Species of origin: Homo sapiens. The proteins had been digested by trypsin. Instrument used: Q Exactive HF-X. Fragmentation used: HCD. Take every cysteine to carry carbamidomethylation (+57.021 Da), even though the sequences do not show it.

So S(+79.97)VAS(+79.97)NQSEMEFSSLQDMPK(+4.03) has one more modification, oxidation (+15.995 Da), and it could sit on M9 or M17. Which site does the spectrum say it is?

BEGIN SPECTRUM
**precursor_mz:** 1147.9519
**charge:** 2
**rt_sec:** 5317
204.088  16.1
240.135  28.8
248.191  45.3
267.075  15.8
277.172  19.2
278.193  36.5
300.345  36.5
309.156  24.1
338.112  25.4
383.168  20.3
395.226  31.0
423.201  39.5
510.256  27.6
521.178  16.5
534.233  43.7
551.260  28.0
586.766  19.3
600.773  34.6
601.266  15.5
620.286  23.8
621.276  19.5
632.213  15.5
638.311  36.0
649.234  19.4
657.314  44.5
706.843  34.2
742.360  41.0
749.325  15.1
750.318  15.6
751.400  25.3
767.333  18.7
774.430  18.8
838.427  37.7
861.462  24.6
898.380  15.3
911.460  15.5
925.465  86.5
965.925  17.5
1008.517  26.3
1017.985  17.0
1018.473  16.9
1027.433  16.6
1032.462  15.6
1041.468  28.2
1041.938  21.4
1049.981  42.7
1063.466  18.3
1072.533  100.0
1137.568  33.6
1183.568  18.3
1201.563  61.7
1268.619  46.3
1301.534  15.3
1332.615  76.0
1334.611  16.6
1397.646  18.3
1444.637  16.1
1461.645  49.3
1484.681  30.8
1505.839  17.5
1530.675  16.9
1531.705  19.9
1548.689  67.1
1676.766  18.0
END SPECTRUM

Localization to M17 is in line with y8 at 925.465, y9 at 1072.533 and y10 at 1201.563; localization to M9 is not. So it is M17: S(+79.97)VAS(+79.97)NQSEMEFSSLQDM(+15.99)PK(+4.03).

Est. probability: 99%
Peak labels:
240.135,b3-98
248.191,y2
267.075,b2
338.112,b3
395.226,y3
510.256,y4
521.178,b5-98
621.276,y5-17
638.311,y5
649.234,b6-98
751.400,y6
774.430,y7-64
838.427,y7
861.462,y8-64
925.465,y8
965.925,y17-98(2+)
1072.533,y9
1137.568,y10-64
1183.568,y10-18
1201.563,y10
1268.619,y11-64
1332.615,y11
1444.637,y12-17
1461.645,y12
1530.675,y13-18
1548.689,y13
1676.766,y14